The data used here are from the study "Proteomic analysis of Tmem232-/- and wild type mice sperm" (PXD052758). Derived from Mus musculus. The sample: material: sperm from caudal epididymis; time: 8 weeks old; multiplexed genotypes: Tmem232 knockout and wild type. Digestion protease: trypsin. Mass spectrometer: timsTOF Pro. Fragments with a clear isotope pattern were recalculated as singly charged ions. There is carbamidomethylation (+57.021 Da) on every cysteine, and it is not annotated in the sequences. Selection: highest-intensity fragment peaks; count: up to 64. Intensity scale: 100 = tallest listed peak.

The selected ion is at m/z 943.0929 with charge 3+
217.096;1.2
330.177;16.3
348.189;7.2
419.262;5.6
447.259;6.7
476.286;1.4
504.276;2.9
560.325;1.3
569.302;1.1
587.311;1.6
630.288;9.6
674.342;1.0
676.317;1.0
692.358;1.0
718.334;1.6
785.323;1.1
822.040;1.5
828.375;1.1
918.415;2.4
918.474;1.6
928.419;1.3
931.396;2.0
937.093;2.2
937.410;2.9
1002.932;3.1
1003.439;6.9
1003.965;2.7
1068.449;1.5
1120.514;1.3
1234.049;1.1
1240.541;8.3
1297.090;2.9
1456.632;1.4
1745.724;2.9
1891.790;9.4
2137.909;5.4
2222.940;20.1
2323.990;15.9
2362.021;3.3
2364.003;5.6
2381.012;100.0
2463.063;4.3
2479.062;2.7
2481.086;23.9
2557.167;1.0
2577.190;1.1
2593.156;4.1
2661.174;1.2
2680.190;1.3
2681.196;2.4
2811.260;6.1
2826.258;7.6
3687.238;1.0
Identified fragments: b2-H2O = 217.096; b3-H2O = 330.177; b3 = 348.189; a4 = 419.262; b4 = 447.259; a5 = 476.286; b5 = 504.276; b6-H2O = 587.311; y5 = 630.288; b7-H2O = 674.342; b7 = 692.358; y8 = 918.415; b9-H2O = 918.474; precursor-H2O+++ = 937.093; precursor-NH3+++ = 937.410; y17++ = 1002.932; y17++ M+1 = 1003.439; y18++ = 1068.449; y22++ = 1240.541; y23++ = 1297.090; y12 = 1456.632; y16 = 1891.790; y19 = 2222.940; y20 = 2323.990; y21-NH3 = 2364.003; y21 = 2381.012; y22-NH3 = 2463.063; y23 = 2593.156; y24 = 2680.190; b24 = 2681.196
Match: FSLVGTSMIFCAGHNTWSNSPPECK
Est. probability: 0.99
Modifications: only the fixed ones
Chemical formula: C123H183N33O38S3
Calculated mass: 2826.2564 Da
Error: +0.2 ppm
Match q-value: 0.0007
Neutral mass: 2826.257 Da
Order taken from the database: F10-G13, H14-W17, S18-S20, P21-C24